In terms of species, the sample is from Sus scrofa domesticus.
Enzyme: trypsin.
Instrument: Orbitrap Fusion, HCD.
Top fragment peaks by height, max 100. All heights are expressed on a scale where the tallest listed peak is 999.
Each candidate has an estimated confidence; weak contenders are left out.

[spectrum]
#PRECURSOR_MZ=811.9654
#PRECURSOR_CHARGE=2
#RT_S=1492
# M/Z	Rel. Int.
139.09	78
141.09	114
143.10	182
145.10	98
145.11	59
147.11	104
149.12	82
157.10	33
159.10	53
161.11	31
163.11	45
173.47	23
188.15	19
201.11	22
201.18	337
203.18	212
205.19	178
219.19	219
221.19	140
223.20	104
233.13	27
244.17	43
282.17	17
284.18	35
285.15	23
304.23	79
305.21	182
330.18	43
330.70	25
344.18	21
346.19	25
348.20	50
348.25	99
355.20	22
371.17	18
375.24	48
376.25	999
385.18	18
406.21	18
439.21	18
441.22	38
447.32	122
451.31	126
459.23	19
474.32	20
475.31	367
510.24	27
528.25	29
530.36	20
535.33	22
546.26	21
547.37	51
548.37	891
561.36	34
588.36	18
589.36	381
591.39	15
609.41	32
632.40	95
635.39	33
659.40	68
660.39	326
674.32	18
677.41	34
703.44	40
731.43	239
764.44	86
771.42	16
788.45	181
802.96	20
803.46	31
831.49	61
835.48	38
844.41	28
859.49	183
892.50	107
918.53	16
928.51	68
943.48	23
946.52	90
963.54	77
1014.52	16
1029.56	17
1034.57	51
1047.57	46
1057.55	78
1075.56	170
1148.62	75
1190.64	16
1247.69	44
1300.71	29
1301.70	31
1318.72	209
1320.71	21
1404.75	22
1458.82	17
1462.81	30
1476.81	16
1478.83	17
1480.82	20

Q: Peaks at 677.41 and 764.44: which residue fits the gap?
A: Subtraction gives 87.03, which matches the residue mass of serine (S) (87.03).

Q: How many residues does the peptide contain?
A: 11 residues long.

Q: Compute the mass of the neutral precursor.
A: M = (m/z − 1.00728) × 2 = 1621.916 Da.

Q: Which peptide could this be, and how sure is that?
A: (+304.21)-AVNAAGASEPK(+304.21) (prob. 99%)

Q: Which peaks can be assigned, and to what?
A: y1 +K(+304.21) = 451.31, y2 +P = 548.37, y3 +E = 677.41, y4 +S = 764.44, y5 +A = 835.48, y6 +G = 892.50, y7 +A = 963.54, y8 +A = 1034.57, y9 +N = 1148.62, y10 +V = 1247.69, b1 +(+304.21)-A = 376.25, b2 +V = 475.31, b3 +N = 589.36, b4 +A = 660.39, b5 +A = 731.43, b6 +G = 788.45, b7 +A = 859.49, b8 +S = 946.52, b9 +E = 1075.56, y2-H2O = 530.36, y3-H2O = 659.40, b6-NH3 = 771.42, b8-H2O = 928.51, b9-H2O = 1057.55, a1 = 348.25, a2 = 447.32, a3 = 561.36, a4 = 632.40, a5 = 703.44, a7 = 831.49, a8 = 918.53, a9 = 1047.57, prec-H2O(2+) = 802.96, prec-NH3(2+) = 803.46, internal VNA = 285.15

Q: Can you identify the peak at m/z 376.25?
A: The peak at m/z 376.25 comes from b1, that is, the first residue (A), charge 1+.

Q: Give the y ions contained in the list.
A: y1, y2, y3, y4, y5, y6, y7, y8, y9 and y10.

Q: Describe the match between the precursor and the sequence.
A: The m/z should be 811.9697 in theory, so the error is -5.3 ppm.